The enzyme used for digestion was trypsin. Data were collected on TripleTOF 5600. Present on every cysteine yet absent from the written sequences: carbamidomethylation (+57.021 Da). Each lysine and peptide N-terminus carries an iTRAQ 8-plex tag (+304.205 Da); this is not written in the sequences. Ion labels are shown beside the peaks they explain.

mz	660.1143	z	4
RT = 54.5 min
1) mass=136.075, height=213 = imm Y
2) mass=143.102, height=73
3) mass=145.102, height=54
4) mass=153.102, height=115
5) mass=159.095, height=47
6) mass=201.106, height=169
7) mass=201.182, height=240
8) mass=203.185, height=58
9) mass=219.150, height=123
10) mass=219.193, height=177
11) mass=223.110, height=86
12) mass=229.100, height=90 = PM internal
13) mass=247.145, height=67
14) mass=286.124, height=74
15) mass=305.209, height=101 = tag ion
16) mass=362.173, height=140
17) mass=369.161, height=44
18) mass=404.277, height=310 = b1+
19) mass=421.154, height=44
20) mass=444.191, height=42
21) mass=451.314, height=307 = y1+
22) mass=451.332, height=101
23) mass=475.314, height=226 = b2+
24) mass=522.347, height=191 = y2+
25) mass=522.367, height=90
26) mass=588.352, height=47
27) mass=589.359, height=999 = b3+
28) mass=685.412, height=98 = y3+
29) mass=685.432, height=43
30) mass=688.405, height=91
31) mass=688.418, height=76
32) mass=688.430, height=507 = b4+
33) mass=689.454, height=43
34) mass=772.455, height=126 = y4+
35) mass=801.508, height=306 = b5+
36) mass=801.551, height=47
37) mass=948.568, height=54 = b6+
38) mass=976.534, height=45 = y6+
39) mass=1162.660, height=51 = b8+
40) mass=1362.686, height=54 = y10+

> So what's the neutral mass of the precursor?
2636.428 Da = 4 × (m/z − 1.00728).

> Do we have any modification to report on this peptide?
No, none.

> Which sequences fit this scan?
  VANVIFVDLPMGTGFSYAK: very strong

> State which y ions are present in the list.
y1, y2, y3, y4, y6 and y10.

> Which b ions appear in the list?
b1, b2, b3, b4, b5, b6 and b8.